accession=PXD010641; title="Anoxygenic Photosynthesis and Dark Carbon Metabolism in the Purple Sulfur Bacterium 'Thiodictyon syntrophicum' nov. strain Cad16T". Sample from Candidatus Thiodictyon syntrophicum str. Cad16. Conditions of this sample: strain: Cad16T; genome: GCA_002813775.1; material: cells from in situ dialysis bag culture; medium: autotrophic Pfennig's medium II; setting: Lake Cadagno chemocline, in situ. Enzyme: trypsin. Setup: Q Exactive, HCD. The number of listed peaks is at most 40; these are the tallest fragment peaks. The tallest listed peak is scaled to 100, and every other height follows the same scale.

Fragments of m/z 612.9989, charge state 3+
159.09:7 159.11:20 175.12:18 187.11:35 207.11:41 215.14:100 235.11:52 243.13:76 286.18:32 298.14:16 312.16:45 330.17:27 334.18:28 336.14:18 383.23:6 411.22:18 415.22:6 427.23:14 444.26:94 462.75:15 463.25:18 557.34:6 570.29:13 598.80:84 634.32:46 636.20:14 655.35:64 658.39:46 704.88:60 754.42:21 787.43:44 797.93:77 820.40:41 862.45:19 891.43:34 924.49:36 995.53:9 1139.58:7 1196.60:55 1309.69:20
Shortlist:
* IESVVLGGSAHETIPATR	very high
Formula: C79H133N23O27 | Intensity explained: 79% | Bond coverage: 14 of 17 | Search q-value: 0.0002 | Protein: Electron transfer flavoprotein subunit beta (THSYN_13015, A0A2K8U874) | Protein positions: 262-279 | Organism: Candidatus Thiodictyon | Neutral mass: 1835.975 Da
Identified fragments:
159.09 7 n/a
159.11 20 internal-SV-CO
175.12 18 y1
187.11 35 internal-SV
207.11 41 n/a
215.14 100 a2
235.11 52 n/a
243.13 76 b2
286.18 32 internal-SVV
298.14 16 n/a
312.16 45 b3-H2O
330.17 27 b3
334.18 28 n/a
336.14 18 n/a
383.23 6 internal-TIPA
411.22 18 b4-H2O
415.22 6 internal-ESVV
427.23 14 y4-NH3
444.26 94 y4
462.75 15 y8^2+
463.25 18 y8^2+ M+1
557.34 6 y5
570.29 13 y11^2+
598.80 84 y12^2+
634.32 46 n/a
636.20 14 n/a
655.35 64 y13^2+
658.39 46 y6
704.88 60 y14^2+
754.42 21 y15^2+
787.43 44 y7
797.93 77 y16^2+
820.40 41 n/a
862.45 19 y17^2+
891.43 34 n/a
924.49 36 y8
995.53 9 y9
1139.58 7 y11
1196.60 55 y12
1309.69 20 y13